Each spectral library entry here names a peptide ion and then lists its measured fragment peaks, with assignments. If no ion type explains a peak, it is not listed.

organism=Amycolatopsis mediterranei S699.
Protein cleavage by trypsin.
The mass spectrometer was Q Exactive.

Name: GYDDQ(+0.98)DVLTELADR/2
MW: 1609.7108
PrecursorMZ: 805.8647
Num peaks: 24
136.076 321 Y immonium
175.119 272 y1
193.097 779 a2
221.091 213 b2
231.060 50 DD internal
245.077 42 DQ(+0.98) internal
279.097 33 YD internal
290.145 41 y2
336.119 134 b3
360.105 159 DDQ(+0.98) internal
361.181 196 y3
451.145 38 b4
474.267 196 y4
475.130 108 DDQ(+0.98)D internal
603.309 199 y5
677.201 35 b6-H2O
695.211 43 b6
704.358 620 y6
817.442 999 y7
916.507 316 y8
1031.536 414 y9
1160.577 135 y10
1275.609 172 y11
1390.622 147 y12
Match probability: 99%

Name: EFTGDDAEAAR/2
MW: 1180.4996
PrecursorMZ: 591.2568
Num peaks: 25
84.045 73 E-H2O immonium
102.055 76 a1
120.081 285 F immonium
131.081 54 TG-CO internal
159.076 177 TG internal
175.119 212 y1
246.155 122 y2
249.123 911 a2
259.108 182 b2-H2O
274.102 152 TGD internal
277.118 166 b2
317.192 340 y3
360.154 188 b3-H2O
389.128 93 TGDD internal
417.175 41 b4-H2O
444.192 59 y9-H2O++
446.235 319 y4
453.201 43 y9++
517.272 557 y5
632.298 595 y6
747.324 430 y7
786.336 67 y8-H2O
804.347 999 y8
887.385 60 y9-H2O
905.394 888 y9
Match probability: 99%

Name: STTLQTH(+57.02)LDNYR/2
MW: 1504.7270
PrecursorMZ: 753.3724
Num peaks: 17
175.119 255 y1
272.124 779 b3-H2O
290.135 438 b3
452.224 581 y3
488.234 143 y7++
543.749 210 y8-NH3++
567.251 453 y4
608.806 179 y9++
659.333 495 y10++
680.338 549 y5
744.360 435 prec-H2O++
744.857 447 prec-NH3++
874.416 857 y6
975.466 999 y7
1086.505 224 y8-NH3
1103.511 520 y8
1216.595 170 y9
Match probability: 90%